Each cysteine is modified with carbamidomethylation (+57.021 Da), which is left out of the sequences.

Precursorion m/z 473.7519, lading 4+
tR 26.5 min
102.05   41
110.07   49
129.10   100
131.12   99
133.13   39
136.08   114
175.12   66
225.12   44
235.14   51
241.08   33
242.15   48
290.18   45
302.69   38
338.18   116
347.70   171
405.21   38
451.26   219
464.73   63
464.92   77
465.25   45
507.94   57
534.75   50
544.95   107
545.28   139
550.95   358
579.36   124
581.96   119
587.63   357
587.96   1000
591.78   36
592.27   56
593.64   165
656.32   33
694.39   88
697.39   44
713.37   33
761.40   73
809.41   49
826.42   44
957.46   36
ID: IQEELRGKEDDKIYR
How sure: 0.99
Modifications: none; Formula: C81H134N24O28; Precursor mass error: -0.8 ppm; Share of listed intensity explained: 42%; From protein: E3 ubiquitin-protein ligase RNF113A (RNF113A, O15541); Position in protein: 140-154; Organism: Homo sapiens
Assignments: immonium E at 102.05; immonium Y at 136.08; y1 at 175.12; b2-NH3 at 225.12; b2 at 242.15; y4^2 at 290.18; y2 at 338.18; y5^2 at 347.70; y6^2 at 405.21; y3 at 451.26; y11^3 at 464.92; y12^3 at 507.94; y13^3 at 550.95; y4 at 579.36; y14^3 at 593.64; y5 at 694.39; y12^2 at 761.40; y6 at 809.41

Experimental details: Biological source: Homo sapiens. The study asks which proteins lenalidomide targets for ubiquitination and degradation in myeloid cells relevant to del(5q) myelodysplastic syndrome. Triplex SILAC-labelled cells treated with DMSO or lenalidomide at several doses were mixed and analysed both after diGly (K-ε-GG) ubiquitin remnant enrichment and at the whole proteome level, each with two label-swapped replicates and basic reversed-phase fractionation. The digest was prepared with trypsin. Fragmented by HCD.